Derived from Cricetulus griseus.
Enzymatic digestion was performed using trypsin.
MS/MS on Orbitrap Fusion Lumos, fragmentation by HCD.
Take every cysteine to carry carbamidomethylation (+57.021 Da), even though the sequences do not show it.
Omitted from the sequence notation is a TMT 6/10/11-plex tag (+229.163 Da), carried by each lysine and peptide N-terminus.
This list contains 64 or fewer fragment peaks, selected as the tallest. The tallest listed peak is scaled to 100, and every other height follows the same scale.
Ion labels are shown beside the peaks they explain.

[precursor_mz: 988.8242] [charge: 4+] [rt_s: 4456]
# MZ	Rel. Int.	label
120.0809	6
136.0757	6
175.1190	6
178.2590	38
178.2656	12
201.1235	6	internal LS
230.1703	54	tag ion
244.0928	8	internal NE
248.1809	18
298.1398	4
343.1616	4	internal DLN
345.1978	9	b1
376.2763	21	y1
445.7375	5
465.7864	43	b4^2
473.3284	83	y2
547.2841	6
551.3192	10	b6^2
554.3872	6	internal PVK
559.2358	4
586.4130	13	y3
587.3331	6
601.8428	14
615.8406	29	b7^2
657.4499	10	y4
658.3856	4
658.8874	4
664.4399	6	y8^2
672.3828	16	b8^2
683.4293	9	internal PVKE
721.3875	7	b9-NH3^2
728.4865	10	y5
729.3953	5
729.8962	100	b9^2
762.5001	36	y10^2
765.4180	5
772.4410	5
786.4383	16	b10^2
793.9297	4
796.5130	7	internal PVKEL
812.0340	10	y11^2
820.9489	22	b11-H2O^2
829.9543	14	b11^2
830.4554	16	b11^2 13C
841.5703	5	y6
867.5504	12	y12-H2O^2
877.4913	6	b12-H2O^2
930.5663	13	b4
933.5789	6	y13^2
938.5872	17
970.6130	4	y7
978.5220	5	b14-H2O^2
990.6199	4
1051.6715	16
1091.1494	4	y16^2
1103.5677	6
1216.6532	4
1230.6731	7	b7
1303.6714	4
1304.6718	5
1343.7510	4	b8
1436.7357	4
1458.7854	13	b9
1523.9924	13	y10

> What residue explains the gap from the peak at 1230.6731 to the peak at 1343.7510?
It works out to 113.0779, which fits leucine or isoleucine (L/I) (residue mass 113.0841).

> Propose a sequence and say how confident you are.
DKLDGNELDLSLSDLNEVPVKELAALPK
Chance of being right: 0.99
Another precursor seems to contribute: RNDFQLIGIQDGYLSLLQDSGEVR/3 at m/z 989.19, with y1 175.1190, y5 547.2841, y10 1103.5677, y11 1216.6532, y13 1436.7357